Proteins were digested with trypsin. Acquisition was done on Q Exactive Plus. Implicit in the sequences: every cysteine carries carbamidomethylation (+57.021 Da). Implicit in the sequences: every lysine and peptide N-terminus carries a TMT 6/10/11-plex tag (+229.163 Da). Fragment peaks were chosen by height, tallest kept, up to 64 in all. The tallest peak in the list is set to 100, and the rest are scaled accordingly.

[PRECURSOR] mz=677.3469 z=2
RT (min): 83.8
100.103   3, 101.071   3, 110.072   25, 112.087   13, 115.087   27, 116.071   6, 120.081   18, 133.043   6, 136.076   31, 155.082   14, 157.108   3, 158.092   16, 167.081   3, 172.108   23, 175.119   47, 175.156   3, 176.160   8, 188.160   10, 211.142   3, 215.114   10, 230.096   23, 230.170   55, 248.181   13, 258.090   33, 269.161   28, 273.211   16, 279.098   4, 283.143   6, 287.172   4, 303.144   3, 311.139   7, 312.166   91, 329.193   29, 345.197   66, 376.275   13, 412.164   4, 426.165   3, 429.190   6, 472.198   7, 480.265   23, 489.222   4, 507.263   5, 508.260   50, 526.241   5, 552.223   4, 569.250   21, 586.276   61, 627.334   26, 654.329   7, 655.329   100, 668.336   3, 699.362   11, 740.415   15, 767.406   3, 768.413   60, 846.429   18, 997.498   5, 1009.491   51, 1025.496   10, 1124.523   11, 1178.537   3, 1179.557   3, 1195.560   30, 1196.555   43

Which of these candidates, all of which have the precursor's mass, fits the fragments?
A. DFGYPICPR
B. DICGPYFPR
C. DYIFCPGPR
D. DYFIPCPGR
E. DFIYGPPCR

D, that is, DYFIPCPGR. The counts of b and y ions that match are 4 for A, 4 for B, 10 for C, 12 for D and 6 for E.

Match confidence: secure
Peak annotations: 655.33 is b3, 312.17 is y3-NH3, 345.20 is b1, 586.28 is y5, 768.41 is b4, 230.17 is cleaved tag, 1009.49 is y8, 508.26 is b2, 175.12 is y1, 258.09 is internal-PC, 136.08 is imm. Y, 329.19 is y3, 627.33 is a3, 230.10 is internal-PC-CO, 480.27 is a2, 569.25 is y5-NH3, 120.08 is imm. F, 846.43 is y7, 158.09 is y1-NH3, 740.42 is a4, 155.08 is internal-PG, 112.09 is imm. R-NH3, 699.36 is y6, 215.11 is y2-NH3, 1025.50 is b6, 311.14 is internal-YF, 472.20 is y4-NH3, 283.14 is internal-YF-CO, 133.04 is imm. C(cam), 997.50 is a6, 489.22 is y4, 412.16 is internal-PCPG, 157.11 is y1-H2O, 211.14 is internal-IP, 668.34 is parent-H2O++